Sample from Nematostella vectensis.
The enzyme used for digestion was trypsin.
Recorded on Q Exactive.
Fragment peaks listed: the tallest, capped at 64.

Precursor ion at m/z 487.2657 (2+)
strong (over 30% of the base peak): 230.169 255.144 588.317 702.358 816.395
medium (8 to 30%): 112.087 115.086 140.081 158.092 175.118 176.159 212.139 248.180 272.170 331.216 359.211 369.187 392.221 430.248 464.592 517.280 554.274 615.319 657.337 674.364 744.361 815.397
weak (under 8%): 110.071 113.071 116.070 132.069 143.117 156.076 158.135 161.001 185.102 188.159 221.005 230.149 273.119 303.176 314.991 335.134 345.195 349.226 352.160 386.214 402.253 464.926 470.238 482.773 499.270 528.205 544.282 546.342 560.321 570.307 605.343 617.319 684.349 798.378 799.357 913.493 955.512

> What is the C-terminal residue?
R = arginine.

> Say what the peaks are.
y1 +R: 175.118
y2 +P: 272.170
y3 +N: 386.214
y5 +SA: 544.282
y6 +A: 615.319
b1 +(tmt)-E: 359.211
b2 +A: 430.248
b3 +S: 517.280
b4 +A: 588.317
b5 +N: 702.358
y1-NH3: 158.092
y2-NH3: 255.144
y3-NH3: 369.187
b3-H2O: 499.270
b4-H2O: 570.307
b5-H2O: 684.349
a1: 331.216
a2: 402.253
a4: 560.321
a5: 674.364
int(SAN): 273.119
R-NH3 immonium: 112.087
intact tag: 230.169

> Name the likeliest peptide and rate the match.
  (tmt)-EASANPR - 0.99

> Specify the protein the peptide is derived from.
Transgelin (NEMVEDRAFT_v1g161196, A7RPC0), residues 145 to 151.

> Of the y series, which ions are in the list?
y1, y2, y3, y5 and y6.